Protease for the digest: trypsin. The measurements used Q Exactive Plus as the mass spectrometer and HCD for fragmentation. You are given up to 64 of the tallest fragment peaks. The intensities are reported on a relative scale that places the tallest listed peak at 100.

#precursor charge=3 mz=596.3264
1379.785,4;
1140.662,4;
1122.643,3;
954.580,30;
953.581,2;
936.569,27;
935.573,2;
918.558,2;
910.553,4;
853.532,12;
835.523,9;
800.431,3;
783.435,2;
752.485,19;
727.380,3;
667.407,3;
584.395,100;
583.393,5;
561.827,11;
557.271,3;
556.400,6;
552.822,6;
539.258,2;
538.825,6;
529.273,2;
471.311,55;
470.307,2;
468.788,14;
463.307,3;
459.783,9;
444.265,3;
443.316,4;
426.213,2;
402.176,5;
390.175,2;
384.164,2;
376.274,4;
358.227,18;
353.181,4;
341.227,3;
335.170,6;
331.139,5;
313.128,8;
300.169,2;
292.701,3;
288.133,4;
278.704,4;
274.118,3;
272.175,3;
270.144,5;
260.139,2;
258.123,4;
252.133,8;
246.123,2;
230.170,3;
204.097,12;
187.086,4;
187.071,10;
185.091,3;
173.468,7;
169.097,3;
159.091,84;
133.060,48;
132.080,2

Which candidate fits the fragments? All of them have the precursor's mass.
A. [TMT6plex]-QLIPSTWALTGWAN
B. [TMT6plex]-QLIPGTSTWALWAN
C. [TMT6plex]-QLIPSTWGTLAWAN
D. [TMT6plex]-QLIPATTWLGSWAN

[TMT6plex]-QLIPATTWLGSWAN, candidate D.

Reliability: confident
Ions assigned:
133.060	y1
204.097	y2
390.175	y3
358.227	b1
471.311	b2
584.395	b3
752.485	b5
853.532	b6
954.580	b7
1140.662	b8
187.071	y2-NH3
835.523	b6-H2O
936.569	b7-H2O
1122.643	b8-H2O
1379.785	b11-H2O
443.316	a2
556.400	a3
169.097	int PA
246.123	int SW-CO
252.133	int PAT-H2O
258.123	int WA
260.139	int TW-CO
270.144	int PAT
272.175	int WL-CO
274.118	int SW
288.133	int TW
300.169	int WL
313.128	int GSW-H2O
331.139	int GSW
402.176	int GSWA
557.271	int PATTW
159.091	immonium W
230.170	whole tag